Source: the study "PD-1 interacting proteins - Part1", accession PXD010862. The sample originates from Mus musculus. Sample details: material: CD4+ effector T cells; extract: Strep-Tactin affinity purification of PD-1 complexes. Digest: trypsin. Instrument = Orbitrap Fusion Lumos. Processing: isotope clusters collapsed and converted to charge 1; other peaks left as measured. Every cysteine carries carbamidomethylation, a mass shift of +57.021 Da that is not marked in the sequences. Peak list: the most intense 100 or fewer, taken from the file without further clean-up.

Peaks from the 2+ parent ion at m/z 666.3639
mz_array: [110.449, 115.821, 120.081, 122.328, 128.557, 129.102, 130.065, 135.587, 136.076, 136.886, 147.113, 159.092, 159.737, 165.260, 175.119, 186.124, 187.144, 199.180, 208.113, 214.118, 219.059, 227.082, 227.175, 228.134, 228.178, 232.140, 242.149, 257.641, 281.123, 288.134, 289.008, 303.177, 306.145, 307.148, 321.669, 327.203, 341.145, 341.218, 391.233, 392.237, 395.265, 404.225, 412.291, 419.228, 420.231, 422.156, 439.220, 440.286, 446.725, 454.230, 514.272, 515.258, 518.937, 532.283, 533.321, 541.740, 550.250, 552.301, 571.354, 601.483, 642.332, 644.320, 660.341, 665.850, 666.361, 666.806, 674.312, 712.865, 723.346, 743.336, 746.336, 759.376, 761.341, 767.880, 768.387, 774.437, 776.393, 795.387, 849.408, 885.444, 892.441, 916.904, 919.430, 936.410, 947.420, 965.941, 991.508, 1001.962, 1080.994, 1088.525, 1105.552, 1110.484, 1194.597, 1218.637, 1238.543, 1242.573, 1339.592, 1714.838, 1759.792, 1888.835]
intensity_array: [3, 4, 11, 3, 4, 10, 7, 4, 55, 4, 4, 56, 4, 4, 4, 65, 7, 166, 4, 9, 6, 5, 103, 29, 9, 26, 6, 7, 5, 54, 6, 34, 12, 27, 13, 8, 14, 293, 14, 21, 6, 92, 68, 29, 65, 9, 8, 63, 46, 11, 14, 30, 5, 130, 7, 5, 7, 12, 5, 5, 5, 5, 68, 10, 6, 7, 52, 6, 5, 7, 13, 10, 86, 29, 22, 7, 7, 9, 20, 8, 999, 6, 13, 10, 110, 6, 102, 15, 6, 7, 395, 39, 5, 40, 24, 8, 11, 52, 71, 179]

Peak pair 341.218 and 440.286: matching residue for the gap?
The distance between the peaks is 99.068, which fits the residue mass of valine (V), 99.068.

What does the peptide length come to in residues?
11 amino acid residues.

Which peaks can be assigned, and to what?
y1-H2O = 129.10 | immonium Y = 136.08 | y1 = 147.11 | int NV-CO = 186.12 | a2 = 199.18 | int NV = 214.12 | b2 = 227.18 | int LN = 228.13 | b2 iso1 = 228.18 | int LNV = 327.20 | int PQD = 341.15 | b3 = 341.22 | a4 = 412.29 | y3 = 439.22 | b4 = 440.29 | y7²⁺ = 446.73 | int PQDL = 454.23 | y4 = 552.30 | precursor²⁺ = 666.36 | int PQDLYE = 746.34 | y6 = 795.39 | y7 = 892.44 | y8 = 991.51 | y9-NH3 = 1088.53 | y9 = 1105.55 | y10 = 1218.64

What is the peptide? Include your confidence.
ILNVPQDLYEK (near certain, 99%)

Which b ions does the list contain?
b2, b3 and b4.

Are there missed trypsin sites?
No site was missed.

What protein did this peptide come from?
Acetyl-CoA carboxylase 1 (Acaca, Q5SWU9), residues 277 to 287.